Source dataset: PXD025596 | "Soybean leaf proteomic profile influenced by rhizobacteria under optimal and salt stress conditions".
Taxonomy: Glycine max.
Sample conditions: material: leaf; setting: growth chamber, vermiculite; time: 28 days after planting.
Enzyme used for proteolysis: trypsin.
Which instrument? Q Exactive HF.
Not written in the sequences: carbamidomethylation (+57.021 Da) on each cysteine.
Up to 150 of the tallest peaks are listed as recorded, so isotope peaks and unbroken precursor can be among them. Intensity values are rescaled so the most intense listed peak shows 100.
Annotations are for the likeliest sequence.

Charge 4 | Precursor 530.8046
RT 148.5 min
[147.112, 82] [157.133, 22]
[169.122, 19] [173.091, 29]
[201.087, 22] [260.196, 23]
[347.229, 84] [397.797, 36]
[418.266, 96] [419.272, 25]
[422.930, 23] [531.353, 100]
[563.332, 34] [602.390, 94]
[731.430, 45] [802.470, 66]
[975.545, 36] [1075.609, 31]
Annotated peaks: 147.112: y1; 173.091: int(AE-CO); 201.087: int(AE); 260.196: y2; 347.229: y3; 418.266: y4; 419.272: y4 isotope; 563.332: b5; 602.390: y6; 731.430: y7; 802.470: y8; 975.545: b9
Assignment: KPLSHPPFAVMIAEAIASLK (prob. 90%)
Precursor error: +1.4 ppm
Share of listed intensity explained: 73%
Cleavages seen: 9 of 19
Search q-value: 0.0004
Residues the ladder does not order: K1-H5, P6-A9, V10-I12, A15-I16